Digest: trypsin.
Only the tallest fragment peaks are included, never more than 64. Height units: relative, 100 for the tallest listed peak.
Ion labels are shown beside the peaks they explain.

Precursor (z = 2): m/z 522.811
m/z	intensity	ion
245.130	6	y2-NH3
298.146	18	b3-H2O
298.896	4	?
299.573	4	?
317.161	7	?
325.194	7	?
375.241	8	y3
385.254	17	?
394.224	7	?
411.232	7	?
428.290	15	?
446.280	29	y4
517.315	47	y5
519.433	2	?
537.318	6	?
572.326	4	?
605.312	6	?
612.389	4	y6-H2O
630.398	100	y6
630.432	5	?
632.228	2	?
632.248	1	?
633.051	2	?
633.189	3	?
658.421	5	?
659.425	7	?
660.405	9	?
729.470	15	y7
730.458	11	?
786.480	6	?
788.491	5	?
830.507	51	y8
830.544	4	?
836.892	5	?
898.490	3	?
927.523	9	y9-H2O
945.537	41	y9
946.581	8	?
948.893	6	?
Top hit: VDTVIAALSR
Confidence: 0.99
Competing matches: none in contention
Monoisotopic mass: 1043.5975 Da
Intensity explained: 66%
Neutral mass: 1043.607 Da
Stretches of unproven order: L8-R10